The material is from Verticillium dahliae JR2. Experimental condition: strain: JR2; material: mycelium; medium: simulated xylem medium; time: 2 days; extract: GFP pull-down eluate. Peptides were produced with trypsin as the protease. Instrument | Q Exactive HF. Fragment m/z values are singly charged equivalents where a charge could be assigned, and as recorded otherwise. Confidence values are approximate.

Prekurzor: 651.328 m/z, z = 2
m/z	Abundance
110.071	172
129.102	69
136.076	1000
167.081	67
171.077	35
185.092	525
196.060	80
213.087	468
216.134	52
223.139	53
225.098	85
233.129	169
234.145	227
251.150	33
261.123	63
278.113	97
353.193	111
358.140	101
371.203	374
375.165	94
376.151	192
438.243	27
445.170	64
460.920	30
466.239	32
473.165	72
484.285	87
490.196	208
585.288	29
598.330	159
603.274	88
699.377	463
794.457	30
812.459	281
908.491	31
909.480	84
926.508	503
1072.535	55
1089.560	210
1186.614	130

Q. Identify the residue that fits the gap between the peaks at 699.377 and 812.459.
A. The distance between the peaks is 113.082, which fits the residue mass of leucine or isoleucine (L/I), 113.084.

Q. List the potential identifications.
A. DPYNLTNIHSK
Assignment confidence: 0.99

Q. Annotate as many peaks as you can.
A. 136.076 Imm-Y, 185.092 a2, 926.508 y8, 213.087 b2, 699.377 y6, 371.203 y3, 812.459 y7, 234.145 y2, 1089.560 y9, 490.196 b4, 376.151 b3, 110.071 Imm-H, 233.129 int(PY-CO), 598.330 y5, 1186.614 y10, 353.193 y3-H2O, 358.140 b3-H2O, 278.113 int(YN), 375.165 int(PYN), 603.274 b5, 484.285 y4, 225.098 int(HS), 909.480 y8-NH3, 473.165 b4-NH3, 129.102 y1-H2O, 261.123 int(PY), 1072.535 y9-NH3, 216.134 y2-H2O, 251.150 int(IH), 466.239 int(TNIH), 908.491 y8-H2O, 794.457 y7-H2O